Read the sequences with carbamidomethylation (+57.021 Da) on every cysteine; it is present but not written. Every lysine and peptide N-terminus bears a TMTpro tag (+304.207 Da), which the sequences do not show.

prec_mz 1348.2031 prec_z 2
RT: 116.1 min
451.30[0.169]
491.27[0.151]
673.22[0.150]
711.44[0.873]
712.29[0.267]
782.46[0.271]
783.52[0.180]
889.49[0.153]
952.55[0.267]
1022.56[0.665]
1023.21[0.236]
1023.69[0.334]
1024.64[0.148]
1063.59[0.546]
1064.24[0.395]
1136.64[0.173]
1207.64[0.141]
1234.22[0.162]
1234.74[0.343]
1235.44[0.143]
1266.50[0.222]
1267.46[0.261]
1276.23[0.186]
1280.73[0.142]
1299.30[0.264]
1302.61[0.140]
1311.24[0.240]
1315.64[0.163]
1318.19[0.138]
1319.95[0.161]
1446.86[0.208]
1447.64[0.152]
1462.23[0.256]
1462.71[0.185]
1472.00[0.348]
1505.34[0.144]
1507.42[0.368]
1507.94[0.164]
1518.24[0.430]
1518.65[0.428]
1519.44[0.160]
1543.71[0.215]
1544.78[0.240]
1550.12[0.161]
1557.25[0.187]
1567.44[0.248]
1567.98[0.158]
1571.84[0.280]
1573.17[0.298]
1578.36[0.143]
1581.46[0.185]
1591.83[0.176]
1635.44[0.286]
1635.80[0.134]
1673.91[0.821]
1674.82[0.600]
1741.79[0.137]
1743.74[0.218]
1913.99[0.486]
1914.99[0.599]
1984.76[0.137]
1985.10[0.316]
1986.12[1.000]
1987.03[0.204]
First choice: ADAMTLDGGLMYEAGLAPYK
How sure: secure, 99%
Mods: only the fixed ones | Chemical formula: C108[13C]14H193N23[15N]4O36S2 | Monoisotopic mass: 2694.3894 Da | Precursor mass error: +0.8 ppm | Intensity explained: 41% | Cleavages seen: 11 of 19 | Precursor neutral mass: 2694.392 Da
Peak identities: y1 (451.30); y3 (711.44); y4 (782.46); y6 (952.55); y7 (1023.69); y9 (1315.64); y10 (1446.86); y13 (1673.91); b2 (491.27); b7 (1022.56); b9 (1136.64); b12 (1543.71); b14 (1743.74); b16 (1913.99); b17 (1985.10); b6-H2O (889.49); y3 M+1 (712.29); y7 M+1 (1024.64); b12 M+1 (1544.78); y13 M+1 (1674.82); b16 M+1 (1914.99)

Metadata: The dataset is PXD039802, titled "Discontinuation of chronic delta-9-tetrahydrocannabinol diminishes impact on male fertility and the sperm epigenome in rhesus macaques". Species: Macaca mulatta. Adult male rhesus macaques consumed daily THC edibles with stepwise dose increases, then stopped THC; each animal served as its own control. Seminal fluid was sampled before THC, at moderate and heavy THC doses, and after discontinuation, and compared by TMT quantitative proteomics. Recorded for this sample: run type: fraction series; material: seminal fluid; mixed conditions: pre-THC, moderate THC, heavy THC and post-discontinuation samples plus pooled reference. Proteins were cut into peptides with trypsin. Analysis was carried out on Orbitrap Fusion. Fragments were measured at unit resolution, so match them within 0.5 m/z.